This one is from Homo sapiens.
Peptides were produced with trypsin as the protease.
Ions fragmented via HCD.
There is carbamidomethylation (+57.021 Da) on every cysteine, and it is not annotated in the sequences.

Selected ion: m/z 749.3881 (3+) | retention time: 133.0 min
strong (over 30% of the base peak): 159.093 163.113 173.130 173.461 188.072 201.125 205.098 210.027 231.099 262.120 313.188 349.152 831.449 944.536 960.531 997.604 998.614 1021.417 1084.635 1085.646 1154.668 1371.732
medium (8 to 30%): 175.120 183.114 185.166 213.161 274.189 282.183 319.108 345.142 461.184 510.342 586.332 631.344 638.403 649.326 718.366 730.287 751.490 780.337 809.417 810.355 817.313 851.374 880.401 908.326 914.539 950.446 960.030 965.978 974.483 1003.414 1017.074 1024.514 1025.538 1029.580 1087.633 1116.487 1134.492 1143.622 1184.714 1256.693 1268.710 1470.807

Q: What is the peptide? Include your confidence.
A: VTVNTNM[Oxidation]VDLNDYLQHILK (prob. 0.99)

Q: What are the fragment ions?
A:
y4	510.342
y5	638.403
y6	751.490
y7	914.539
y8	1029.580
y9	1143.622
y10	1256.693
y11	1371.732
y12	1470.807
y13++	809.417
b2	201.125
b2-H2O	183.114
b3-H2O	282.183
a2	173.130

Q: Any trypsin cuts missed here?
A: Zero.

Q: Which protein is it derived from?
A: Coatomer subunit beta (COPB1, P53618), residues 853 to 871.